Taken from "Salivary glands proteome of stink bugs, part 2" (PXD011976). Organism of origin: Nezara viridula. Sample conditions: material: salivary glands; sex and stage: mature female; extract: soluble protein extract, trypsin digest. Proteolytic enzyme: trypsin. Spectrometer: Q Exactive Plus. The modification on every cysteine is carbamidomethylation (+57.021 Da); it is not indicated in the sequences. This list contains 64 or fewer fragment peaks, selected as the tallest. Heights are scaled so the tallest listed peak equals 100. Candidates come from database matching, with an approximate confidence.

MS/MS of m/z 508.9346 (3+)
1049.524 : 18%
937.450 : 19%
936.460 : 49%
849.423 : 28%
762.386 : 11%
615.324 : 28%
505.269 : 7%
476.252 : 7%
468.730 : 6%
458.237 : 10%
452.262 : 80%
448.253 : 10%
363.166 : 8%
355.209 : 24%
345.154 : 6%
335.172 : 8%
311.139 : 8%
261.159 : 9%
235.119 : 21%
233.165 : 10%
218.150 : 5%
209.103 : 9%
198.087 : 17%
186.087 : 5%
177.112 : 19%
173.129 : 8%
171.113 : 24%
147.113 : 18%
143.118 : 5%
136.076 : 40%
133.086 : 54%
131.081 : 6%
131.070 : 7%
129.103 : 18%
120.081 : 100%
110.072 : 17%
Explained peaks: 147.113 (y1 +K), 218.150 (y2 +A), 355.209 (y3 +H), 452.262 (y4 +P), 615.324 (y5 +Y), 762.386 (y6 +F), 849.423 (y7 +S), 936.460 (y8 +S), 468.730 (y8^2), 171.113 (b2 +LG), 476.252 (b5 +SAF), 129.103 (y1-H2O), 458.237 (b5-H2O), 143.118 (a2), 448.253 (a5), 209.103 (HA internal), 233.165 (FL-CO internal), 235.119 (PH internal), 261.159 (FL internal), 311.139 (FY internal), 363.166 (GSAF internal), 110.072 (immonium H), 120.081 (immonium F), 136.076 (immonium Y)
ID: LGSAFLSSFYPHAK
Chance of being right: 99%
Error: +3.1 ppm
Backbone bonds with an ion: 10 of 13
From protein: Aspartate aminotransferase (NEZAVI_LOCUS2797, A0A9P0E144)
Protein positions: 136-149
Measured neutral mass: 1523.782 Da